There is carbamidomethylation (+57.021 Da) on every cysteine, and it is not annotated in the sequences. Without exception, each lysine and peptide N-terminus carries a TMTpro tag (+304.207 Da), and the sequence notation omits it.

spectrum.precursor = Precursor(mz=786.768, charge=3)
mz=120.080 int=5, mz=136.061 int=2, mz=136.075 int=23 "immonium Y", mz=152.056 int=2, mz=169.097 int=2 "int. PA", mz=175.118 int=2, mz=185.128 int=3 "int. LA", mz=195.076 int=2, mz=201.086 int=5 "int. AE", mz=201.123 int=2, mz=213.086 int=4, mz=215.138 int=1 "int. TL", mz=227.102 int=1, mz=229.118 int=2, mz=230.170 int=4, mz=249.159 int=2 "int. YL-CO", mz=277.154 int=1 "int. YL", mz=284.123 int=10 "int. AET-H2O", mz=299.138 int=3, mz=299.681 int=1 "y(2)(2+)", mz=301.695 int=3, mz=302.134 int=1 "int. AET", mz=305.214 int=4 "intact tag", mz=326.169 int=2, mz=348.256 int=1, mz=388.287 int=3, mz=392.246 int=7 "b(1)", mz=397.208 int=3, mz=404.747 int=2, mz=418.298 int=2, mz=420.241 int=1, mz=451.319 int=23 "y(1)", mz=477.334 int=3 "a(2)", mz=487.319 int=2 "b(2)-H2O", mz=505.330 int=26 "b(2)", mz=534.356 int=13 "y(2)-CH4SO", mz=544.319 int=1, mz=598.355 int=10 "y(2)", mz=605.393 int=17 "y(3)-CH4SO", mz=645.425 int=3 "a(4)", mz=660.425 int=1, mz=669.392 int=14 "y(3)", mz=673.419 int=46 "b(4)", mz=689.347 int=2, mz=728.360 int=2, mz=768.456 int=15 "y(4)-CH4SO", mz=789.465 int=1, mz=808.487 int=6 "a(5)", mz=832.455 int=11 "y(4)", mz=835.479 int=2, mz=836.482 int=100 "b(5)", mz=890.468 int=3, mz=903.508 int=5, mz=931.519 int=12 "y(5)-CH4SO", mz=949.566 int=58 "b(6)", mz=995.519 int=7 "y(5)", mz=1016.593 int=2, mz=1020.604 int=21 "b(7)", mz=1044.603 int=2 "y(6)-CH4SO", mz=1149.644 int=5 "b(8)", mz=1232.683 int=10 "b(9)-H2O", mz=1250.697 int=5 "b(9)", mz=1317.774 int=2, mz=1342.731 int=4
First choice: SIPAYLAETLYYAM(+15.99)K 0.99
Modified residues: oxidation on M14
Elemental formula: C98[13C]14H174N18[15N]4O30S
Intensity explained: 87%
Observed mass: 2357.282 Da
Residues the ladder does not order: P3-A4

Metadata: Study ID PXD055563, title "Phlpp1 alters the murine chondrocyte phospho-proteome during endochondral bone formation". Species of origin: Mus musculus. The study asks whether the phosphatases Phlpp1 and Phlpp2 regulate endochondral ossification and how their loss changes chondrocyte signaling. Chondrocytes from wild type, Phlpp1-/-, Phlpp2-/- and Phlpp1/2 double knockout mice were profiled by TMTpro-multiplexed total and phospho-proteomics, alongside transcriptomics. Proteins were proteolysed with trypsin. Spectra from Orbitrap Fusion Lumos.